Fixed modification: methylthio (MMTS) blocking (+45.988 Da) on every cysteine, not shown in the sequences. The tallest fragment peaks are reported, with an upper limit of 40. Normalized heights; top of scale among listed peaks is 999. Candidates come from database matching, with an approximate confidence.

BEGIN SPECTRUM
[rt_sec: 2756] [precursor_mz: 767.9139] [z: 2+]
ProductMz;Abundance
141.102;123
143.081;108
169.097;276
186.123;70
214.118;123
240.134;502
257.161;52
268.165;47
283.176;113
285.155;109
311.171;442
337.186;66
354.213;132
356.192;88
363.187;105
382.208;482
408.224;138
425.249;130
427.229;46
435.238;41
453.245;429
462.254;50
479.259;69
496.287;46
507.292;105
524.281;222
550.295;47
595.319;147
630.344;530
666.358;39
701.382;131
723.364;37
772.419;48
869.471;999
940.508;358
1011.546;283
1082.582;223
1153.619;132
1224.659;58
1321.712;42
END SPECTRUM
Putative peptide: AAAPAAAAAPAAPAVSEK
Match probability: 0.99
Other possibilities: none close
Theoretical neutral mass: 1533.8151 Da; Explained intensity: 95%; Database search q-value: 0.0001; Precursor neutral mass: 1533.813 Da; Stretches of unproven order: P13-A14, S16-K18
Ions assigned: 869.471 = y9+, 630.344 = y6+, 240.134 = internal AAP, 382.208 = b5+, 311.171 = b4+, 453.245 = b6+, 940.508 = y10+, 1011.546 = y11+, 169.097 = internal AP, 1082.582 = y12+, 524.281 = b7+, 595.319 = b8+, 408.224 = internal PAAPA, 354.213 = a5+, 1153.619 = y13+, 701.382 = y7+, 425.249 = a6+, 141.102 = internal AP-CO, 214.118 = b3+, 283.176 = a4+, 285.155 = internal AAAA, 143.081 = b2+, 363.187 = y3+, 507.292 = internal PAAPAV, 186.123 = a3+, 337.186 = internal PAAP, 1224.659 = y14+, 462.254 = y4+, 772.419 = y8+, 268.165 = internal PAV, 496.287 = a7+, 1321.712 = y15+, 435.238 = y9++, 666.358 = b9+

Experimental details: The sample derives from Marchantia polymorpha. The protease here was trypsin. Recorded with HCD fragmentation (instrument: Orbitrap Exploris 480).